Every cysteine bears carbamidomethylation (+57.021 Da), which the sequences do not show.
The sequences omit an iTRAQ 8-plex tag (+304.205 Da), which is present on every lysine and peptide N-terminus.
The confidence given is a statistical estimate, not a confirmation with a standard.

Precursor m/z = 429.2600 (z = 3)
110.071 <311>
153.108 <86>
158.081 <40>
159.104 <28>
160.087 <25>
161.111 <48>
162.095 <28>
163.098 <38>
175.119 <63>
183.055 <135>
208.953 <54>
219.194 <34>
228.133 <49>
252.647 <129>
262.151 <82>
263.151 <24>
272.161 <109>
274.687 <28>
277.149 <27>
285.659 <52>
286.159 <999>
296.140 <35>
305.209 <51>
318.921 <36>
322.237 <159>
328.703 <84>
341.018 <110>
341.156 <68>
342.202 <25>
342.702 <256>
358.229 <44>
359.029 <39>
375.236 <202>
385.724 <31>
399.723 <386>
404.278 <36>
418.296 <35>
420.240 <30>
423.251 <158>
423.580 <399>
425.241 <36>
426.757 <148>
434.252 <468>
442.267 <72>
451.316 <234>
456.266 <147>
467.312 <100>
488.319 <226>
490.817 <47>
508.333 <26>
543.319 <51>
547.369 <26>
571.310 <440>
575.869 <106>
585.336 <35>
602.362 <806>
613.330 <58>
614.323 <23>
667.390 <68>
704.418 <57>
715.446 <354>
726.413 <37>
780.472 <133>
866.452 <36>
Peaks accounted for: 110.071 immonium H, 175.119 y1, 228.133 int. LN, 262.151 y2, 286.159 b2++, 342.702 b3++, 358.229 y6++, 375.236 y3, 399.723 b4++, 423.251 parent-H2O+++, 423.580 parent-NH3+++, 426.757 y7++, 434.252 b1, 456.266 b5++, 488.319 y4, 543.319 a2, 571.310 b2, 585.336 y5-NH3, 602.362 y5, 715.446 y6
Top candidate: EHLNLISR (good, 90%)
Molecular formula: C49[13C]7H96N17[15N]O16; Calculated mass: 1284.7457 Da; Precursor error: +9.7 ppm; Share of listed intensity explained: 68%; Bond coverage: 7 of 7; Source protein: Chalcone isomerase domain-containing protein (PTTT1_LOCUS25054, A0A8J9TMZ6); Measured neutral mass: 1284.758 Da; Order not fixed by the main ion series: none

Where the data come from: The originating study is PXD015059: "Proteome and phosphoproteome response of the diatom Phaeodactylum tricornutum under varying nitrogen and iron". The sample was sourced from Phaeodactylum tricornutum. Experimental condition: material: cells. The peptides result from digestion with trypsin. Spectrometer: LTQ Orbitrap Velos.